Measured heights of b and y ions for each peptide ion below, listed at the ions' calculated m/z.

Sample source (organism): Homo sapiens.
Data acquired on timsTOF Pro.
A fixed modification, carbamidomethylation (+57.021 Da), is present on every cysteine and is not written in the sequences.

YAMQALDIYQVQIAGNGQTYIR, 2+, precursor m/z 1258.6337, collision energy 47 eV
<peaks>
565.244(80%) = b5
678.328(69%) = b6
680.373(54%) = y5
737.394(93%) = y6
793.355(100%) = b7
908.458(46%) = y8
979.496(39%) = y9
1197.561(55%) = b10
1220.638(53%) = y11
</peaks>

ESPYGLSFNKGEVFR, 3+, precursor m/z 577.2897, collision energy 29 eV
<peaks>
217.082(17%) = b2
322.187(4%) = y2
368.211(34%) = y6++
421.256(26%) = y3
425.233(25%) = y7++
498.767(15%) = y8++
534.219(22%) = b5
542.283(55%) = y9++
550.298(14%) = y4
598.825(17%) = y10++
607.320(89%) = y5
627.336(100%) = y11++
647.304(5%) = b6
708.867(63%) = y12++
735.415(21%) = y6
757.394(73%) = y13++
800.910(25%) = y14++
849.458(13%) = y7
996.526(27%) = y8
1083.558(14%) = y9
1253.664(17%) = y11
</peaks>

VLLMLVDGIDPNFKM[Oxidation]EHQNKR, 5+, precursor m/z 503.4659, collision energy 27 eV
<peaks>
457.284(86%) = b4
545.315(100%) = y4
570.368(44%) = b5
617.311(74%) = y9++
682.374(86%) = y5
722.859(54%) = y11++
811.417(25%) = y6
958.452(33%) = y7
</peaks>

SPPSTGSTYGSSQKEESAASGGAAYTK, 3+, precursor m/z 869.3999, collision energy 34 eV
<peaks>
470.225(100%) = b5
667.341(64%) = y7
715.326(54%) = b8
754.373(44%) = y8
825.410(81%) = y9
836.395(52%) = y17++
864.905(40%) = y18++
970.429(79%) = b20++
1022.443(49%) = b11
1062.969(63%) = b23++
1068.988(66%) = y22++
1098.488(9%) = b24++
1211.554(47%) = y25++
</peaks>

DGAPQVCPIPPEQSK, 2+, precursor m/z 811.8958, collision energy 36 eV
<peaks>
341.146(67%) = b4
568.273(100%) = b6
588.299(88%) = y5
685.352(64%) = y6
825.356(26%) = b8
895.488(43%) = y8
</peaks>

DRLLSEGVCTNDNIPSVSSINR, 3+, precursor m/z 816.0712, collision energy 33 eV
<peaks>
402.246(25%) = y3
430.235(49%) = y8++
498.303(30%) = b4
543.799(100%) = y10++
576.310(36%) = y5
585.336(25%) = b5
623.298(28%) = b11++
675.378(23%) = y6
680.812(44%) = b12++
737.833(37%) = b13++
762.410(21%) = y7
794.375(53%) = b14++
838.407(36%) = y15++
859.463(73%) = y8
1030.499(39%) = b9
1245.589(20%) = b11
</peaks>

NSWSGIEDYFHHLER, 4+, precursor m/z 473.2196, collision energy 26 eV
<peaks>
277.656(45%) = y4++
388.162(73%) = b3
417.246(95%) = y3
419.720(13%) = y6++
554.305(31%) = y4
558.765(43%) = y8++
623.286(100%) = y9++
691.363(33%) = y5
838.432(28%) = y6
1001.495(22%) = y7
</peaks>

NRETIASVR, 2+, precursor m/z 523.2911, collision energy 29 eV
<peaks>
271.151(76%) = b2
274.187(89%) = y2
361.219(81%) = y3
400.194(50%) = b3
432.257(40%) = y4
501.242(51%) = b4
545.341(23%) = y5
614.326(100%) = b5
646.388(72%) = y6
685.363(50%) = b6
772.395(75%) = b7
775.431(82%) = y7
871.463(63%) = b8
</peaks>

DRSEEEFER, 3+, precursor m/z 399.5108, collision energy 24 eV
<peaks>
152.584(9%) = y2++
226.119(69%) = y3++
272.135(75%) = b2
304.162(76%) = y2
451.230(100%) = y3
488.210(78%) = b4
580.273(55%) = y4
617.253(71%) = b5
709.315(54%) = y5
746.295(74%) = b6
</peaks>

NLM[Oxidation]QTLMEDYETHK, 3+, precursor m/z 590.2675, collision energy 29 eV
<peaks>
339.166(92%) = y5++
514.262(65%) = y4
526.721(74%) = y8++
604.276(42%) = b5
633.787(47%) = y10++
677.325(47%) = y5
717.360(53%) = b6
792.352(100%) = y6
921.395(8%) = y7
1052.435(23%) = y8
1165.519(50%) = y9
</peaks>

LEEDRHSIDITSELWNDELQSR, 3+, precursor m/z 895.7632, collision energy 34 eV
<peaks>
390.210(100%) = y3
580.788(27%) = y9++
604.799(66%) = b10++
632.336(95%) = y5
643.305(34%) = b5
655.323(43%) = b11++
780.363(43%) = b6
819.902(76%) = b14++
853.405(71%) = y14++
861.406(49%) = y7
1047.485(62%) = y8
1208.591(28%) = b10
</peaks>

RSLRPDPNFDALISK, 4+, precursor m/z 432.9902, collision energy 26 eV
<peaks>
234.145(54%) = y2
305.693(76%) = b5++
347.229(40%) = y3
357.224(53%) = b3
363.206(100%) = b6++
411.733(41%) = b7++
460.313(74%) = y4
468.754(68%) = b8++
513.326(33%) = b4
531.350(42%) = y5
542.288(61%) = b9++
599.802(40%) = b10++
610.378(52%) = b5
646.377(39%) = y6
725.405(28%) = b6
793.445(13%) = y7
</peaks>

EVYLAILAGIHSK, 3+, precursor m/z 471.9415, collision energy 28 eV
<peaks>
371.204(91%) = y3
392.182(61%) = b3
455.279(100%) = y9++
484.288(64%) = y4
505.266(49%) = b4
511.821(85%) = y10++
541.309(58%) = y5
576.303(63%) = b5
612.346(42%) = y6
689.387(17%) = b6
725.430(94%) = y7
838.515(46%) = y8
909.552(90%) = y9
</peaks>